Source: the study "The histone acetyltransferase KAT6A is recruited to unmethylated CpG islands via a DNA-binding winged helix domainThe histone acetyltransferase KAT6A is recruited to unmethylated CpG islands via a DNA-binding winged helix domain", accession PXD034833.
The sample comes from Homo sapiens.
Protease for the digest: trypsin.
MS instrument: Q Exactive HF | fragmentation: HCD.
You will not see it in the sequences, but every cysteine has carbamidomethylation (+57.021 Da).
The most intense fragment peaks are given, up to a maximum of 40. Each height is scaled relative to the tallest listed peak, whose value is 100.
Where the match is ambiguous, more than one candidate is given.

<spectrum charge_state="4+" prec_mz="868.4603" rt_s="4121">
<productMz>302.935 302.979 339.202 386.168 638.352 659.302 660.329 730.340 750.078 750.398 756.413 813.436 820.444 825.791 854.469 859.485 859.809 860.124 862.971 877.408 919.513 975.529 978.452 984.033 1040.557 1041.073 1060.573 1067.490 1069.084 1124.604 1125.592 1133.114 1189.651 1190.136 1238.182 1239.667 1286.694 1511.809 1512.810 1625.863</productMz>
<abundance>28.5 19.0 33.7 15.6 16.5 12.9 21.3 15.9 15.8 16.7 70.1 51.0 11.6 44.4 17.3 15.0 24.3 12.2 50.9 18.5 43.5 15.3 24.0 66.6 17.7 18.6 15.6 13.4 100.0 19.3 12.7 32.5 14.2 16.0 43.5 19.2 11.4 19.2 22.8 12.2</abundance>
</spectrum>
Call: SSGTASSVAFTPLQGLEIVNPQAAEKKVAEANQK - 90%
Modified residues: none
Formula: C150H248N42O52
Matched intensity: 78%
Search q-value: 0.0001
Protein: U4/U6 small nuclear ribonucleoprotein Prp31 (PRPF31, Q8WWY3)
Ions assigned: 339.202 is y9^3, 386.168 is b5-18, 638.352 is internal-PLQGLE, 659.302 is b8-18, 660.329 is y6, 730.340 is b9-18, 756.413 is y14^2, 813.436 is y15^2, 825.791 is y23^3, 854.469 is y16-17^2, 859.485 is y24^3, 862.971 is y16^2, 877.408 is b10-18, 919.513 is y17^2, 975.529 is y18-17^2, 978.452 is b11-18, 984.033 is y18^2, 1060.573 is y20-17^2, 1069.084 is y20^2, 1124.604 is y21-17^2, 1133.114 is y21^2, 1189.651 is y22^2, 1238.182 is y23^2, 1286.694 is y12, 1511.809 is y14, 1512.810 is y14 isotope, 1625.863 is y15